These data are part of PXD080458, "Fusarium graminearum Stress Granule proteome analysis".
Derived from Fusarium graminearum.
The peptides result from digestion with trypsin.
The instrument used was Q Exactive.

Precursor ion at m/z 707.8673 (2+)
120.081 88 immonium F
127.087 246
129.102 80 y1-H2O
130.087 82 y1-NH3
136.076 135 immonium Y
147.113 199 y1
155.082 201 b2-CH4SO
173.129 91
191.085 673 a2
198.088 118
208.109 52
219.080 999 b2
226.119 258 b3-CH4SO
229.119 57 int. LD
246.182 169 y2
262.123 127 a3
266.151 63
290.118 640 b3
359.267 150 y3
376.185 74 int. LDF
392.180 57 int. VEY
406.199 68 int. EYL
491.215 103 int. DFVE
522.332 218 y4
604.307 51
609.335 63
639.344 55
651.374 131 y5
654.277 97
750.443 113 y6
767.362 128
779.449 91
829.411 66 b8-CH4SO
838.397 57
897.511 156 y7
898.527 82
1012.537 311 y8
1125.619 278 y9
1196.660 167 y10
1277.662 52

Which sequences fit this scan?
M(ox)AALDFVEYLVK (99%)

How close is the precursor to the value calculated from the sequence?
The m/z calculates to 707.8680, so the error is -0.9 ppm.

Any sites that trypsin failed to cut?
The peptide contains none.

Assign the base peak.
Peak at m/z 219.080, assigned b2: the first 2 residues (MA), charge 1+.